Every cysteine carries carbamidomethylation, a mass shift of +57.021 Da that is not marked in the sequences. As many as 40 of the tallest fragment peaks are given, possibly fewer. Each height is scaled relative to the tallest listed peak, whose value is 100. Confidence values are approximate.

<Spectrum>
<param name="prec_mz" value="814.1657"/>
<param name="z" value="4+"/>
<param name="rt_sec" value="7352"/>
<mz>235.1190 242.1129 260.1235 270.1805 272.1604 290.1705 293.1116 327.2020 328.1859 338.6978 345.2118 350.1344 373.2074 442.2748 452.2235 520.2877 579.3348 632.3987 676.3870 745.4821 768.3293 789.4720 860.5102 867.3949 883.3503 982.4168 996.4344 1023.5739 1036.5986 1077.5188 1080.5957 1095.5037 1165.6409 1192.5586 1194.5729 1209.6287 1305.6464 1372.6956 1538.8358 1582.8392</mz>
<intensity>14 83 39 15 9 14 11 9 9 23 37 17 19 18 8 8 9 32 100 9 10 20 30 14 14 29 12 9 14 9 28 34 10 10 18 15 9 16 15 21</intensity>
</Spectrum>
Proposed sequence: no reliable match

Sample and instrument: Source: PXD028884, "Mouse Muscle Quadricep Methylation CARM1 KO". Sample source (organism): Mus musculus. Recorded for this sample: material: quadriceps muscle; genotype: CARM1 muscle knockout; extract: monomethyl arginine immunoaffinity enrichment. The protein sample was treated with trypsin for digestion. Fragmentation by HCD; spectra measured on Q Exactive HF.